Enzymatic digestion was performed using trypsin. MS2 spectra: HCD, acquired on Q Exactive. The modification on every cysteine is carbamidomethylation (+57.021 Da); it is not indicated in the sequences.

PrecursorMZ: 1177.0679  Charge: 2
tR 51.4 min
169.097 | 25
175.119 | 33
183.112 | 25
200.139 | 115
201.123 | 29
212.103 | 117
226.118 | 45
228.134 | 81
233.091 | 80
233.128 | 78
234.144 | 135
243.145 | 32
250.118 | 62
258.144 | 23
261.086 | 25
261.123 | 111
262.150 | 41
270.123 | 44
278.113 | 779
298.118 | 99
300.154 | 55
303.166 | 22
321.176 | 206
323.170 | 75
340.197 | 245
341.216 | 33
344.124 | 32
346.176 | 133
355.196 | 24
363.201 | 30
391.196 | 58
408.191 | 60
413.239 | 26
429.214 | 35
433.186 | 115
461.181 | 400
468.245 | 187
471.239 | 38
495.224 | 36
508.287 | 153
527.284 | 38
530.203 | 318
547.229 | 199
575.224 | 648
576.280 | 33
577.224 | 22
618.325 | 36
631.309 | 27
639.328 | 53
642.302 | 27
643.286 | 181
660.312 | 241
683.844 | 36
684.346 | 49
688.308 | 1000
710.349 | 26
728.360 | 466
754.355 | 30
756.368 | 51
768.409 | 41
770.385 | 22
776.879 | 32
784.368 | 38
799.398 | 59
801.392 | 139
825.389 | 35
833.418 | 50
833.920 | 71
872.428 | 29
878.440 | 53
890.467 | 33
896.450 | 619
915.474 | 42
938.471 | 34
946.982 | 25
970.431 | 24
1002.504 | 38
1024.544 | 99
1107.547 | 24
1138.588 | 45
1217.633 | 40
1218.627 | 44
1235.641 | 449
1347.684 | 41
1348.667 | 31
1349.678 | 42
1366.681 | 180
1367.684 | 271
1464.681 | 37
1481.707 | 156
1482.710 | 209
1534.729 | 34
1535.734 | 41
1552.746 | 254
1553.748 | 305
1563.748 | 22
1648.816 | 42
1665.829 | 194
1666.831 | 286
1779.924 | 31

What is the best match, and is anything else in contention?
  (-17.03)-QWYNILADMPNKPAPYFSSK (confidence 0.99)

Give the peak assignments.
| m/z | ion |
|---|---|
| 688.308 | b5 |
| 278.113 | internal YN |
| 575.224 | b4 |
| 896.450 | y8 |
| 728.360 | y6 |
| 1235.641 | y11 |
| 461.181 | b3 |
| 1553.748 | y14 13C |
| 1666.831 | y15 13C |
| 1367.684 | y12 13C |
| 1552.746 | y14 |
| 340.197 | internal PNK |
| 660.312 | a5 |
| 1482.710 | y13 13C |
| 321.176 | y3 |
| 547.229 | a4 |
| 1665.829 | y15 |
| 468.245 | y4 |
| 1366.681 | y12 |
| 1481.707 | y13 |
| 508.287 | internal PNKPA |
| 801.392 | b6 |
| 234.144 | y2 |
| 212.103 | internal PN |
| 200.139 | internal NI-CO |
| 433.186 | a3 |
| 261.123 | internal PY |
| 298.118 | b2 |
| 1024.544 | y9 |
| 228.134 | internal NI |
| 233.128 | internal PY-CO |
| 833.920 | y15++ 13C |
| 250.118 | internal YN-CO |
| 408.191 | internal PYF |
| 799.398 | y7 |
| 391.196 | internal YNI |
| 300.154 | internal LAD |
| 878.440 | y8-H2O |
| 833.418 | y15++ |
| 684.346 | y12++ 13C |
| 1138.588 | y10 |
| 270.123 | a2 |
| 1218.627 | y11-H2O 13C |
| 1648.816 | y15-NH3 |
| 1349.678 | y12-H2O 13C |
| 1535.734 | y14-H2O 13C |
| 1217.633 | y11-H2O |
| 471.239 | internal MPNK |
| 784.368 | b6-NH3 |
| 1464.681 | y13-NH3 |
| 618.325 | y11++ |
| 495.224 | internal PYFS |
| 683.844 | y12++ |
| 429.214 | internal PAPY |
| 1534.729 | y14-H2O |
| 938.471 | y17-NH3++ |
| 341.216 | internal NIL |
| 576.280 | internal PAPYF |
| 776.879 | y14++ |
| 243.145 | internal NK |
| 1348.667 | y12-H2O |
| 872.428 | b7 |
| 631.309 | y5 |
| 413.239 | internal ILAD |
| 710.349 | y6-H2O |
| 169.097 | internal PA |
| 946.982 | y17++ |
| 970.431 | b8-NH3 |
| 303.166 | y3-H2O |

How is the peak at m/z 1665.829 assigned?
m/z 1665.829 is identified as y15, representing the last 15 residues (LADMPNKPAPYFSSK), charge 1+.

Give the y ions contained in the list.
y2, y3, y4, y5, y6, y7, y8, y9, y10, y11, y12, y13, y14, y15 and y17.